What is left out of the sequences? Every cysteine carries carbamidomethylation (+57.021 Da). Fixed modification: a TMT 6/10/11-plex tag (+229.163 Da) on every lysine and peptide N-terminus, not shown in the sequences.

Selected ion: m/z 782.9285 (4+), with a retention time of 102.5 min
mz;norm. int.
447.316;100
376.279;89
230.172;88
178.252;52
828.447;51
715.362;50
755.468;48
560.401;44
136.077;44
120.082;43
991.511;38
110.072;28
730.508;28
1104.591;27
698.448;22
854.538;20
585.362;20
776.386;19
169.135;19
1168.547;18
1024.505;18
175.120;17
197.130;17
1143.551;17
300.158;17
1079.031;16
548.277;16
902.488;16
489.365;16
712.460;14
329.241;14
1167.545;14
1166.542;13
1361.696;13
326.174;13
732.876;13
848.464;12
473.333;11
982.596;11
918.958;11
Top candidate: DANGQIYIQEINHTSQDEIGLLAK - 90%
PTMs: only the fixed ones | Calculated monoisotopic mass: 3127.6555 Da | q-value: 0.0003 | Protein: Methyl-accepting chemotaxis sensory transducer with Cache sensor (Dhaf_3478, B8FQ35) | Protein's organism: Desulfitobacterium hafniense
Peak identities: 447.316 is y2; 376.279 is y1; 230.172 is tag ion; 828.447 is b6; 715.362 is b5; 560.401 is y3; 136.077 is immonium Y; 991.511 is b7; 110.072 is immonium H; 730.508 is y5; 1104.591 is b8; 1143.551 is b18++; 300.158 is internal-EIG; 1079.031 is b17++; 1361.696 is b10

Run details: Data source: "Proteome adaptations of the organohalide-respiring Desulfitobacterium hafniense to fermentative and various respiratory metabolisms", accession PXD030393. The sample under study is from Desulfitobacterium hafniense DCB-2. Sample conditions: strain: DCB-2; material: cells; extract: OFF-Gel peptide fraction; fraction: 01. Peptides were generated by digestion with trypsin. The spectra come from Orbitrap Fusion Lumos, and fragmentation was by HCD.